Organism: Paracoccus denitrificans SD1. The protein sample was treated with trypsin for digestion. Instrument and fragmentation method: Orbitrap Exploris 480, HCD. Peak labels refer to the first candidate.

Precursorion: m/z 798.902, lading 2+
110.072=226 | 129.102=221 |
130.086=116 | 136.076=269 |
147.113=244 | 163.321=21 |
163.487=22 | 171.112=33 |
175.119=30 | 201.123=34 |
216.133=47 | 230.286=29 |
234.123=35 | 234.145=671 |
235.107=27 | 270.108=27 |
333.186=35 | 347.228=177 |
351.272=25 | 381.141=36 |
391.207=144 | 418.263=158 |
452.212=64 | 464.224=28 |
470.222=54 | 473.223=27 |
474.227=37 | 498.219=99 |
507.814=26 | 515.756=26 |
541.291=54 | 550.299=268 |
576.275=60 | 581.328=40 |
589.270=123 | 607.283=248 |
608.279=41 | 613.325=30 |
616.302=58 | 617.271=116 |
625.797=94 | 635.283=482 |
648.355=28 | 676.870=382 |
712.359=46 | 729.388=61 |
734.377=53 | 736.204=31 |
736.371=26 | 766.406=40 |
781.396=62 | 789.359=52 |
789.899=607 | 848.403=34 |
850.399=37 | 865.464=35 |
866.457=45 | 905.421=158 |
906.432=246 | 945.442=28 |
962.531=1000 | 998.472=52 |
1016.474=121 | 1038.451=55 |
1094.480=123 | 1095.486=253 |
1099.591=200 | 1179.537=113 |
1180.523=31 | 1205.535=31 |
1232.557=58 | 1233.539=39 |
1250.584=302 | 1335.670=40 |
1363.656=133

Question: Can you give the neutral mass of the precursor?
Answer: The calculation (m/z − 1.00728) × 2 returns 1595.789 Da.

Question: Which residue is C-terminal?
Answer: It is lysine (K).

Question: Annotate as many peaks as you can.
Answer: immonium H 110.072; y1-H2O+ 129.102; y1-NH3+ 130.086; immonium Y 136.076; y1+ 147.113; int LS 201.123; y2-H2O+ 216.133; y2+ 234.145; int AY 235.107; int DGP 270.108; y3+ 347.228; b4-H2O+ 381.141; int GPVH 391.207; y4+ 418.263; b9-H2O++ 464.224; a5+ 470.222; b9++ 473.223; b5+ 498.219; y10-H2O++ 541.291; y10++ 550.299; y5+ 581.328; a6+ 607.283; b6-H2O+ 617.271; b12++ 625.797; b6+ 635.283; y12++ 648.355; y13++ 676.870; y14++ 734.377; y7+ 766.406; p-H2O++ 789.899; y8+ 865.464; b9+ 945.442; y9+ 962.531; b10-H2O+ 998.472; b10+ 1016.474; y10+ 1099.591; b11+ 1179.537; b12-H2O+ 1232.557; b12-NH3+ 1233.539; b12+ 1250.584; a13+ 1335.670; b13+ 1363.656

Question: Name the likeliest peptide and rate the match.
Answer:
- EDGPVHPVNAYALSK (0.99)

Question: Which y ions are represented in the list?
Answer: y1, y2, y3, y4, y5, y7, y8, y9, y10, y12, y13 and y14.

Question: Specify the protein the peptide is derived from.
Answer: NAD-dependent epimerase/dehydratase (Pden_3553, A1B7X9), residues 124 to 138.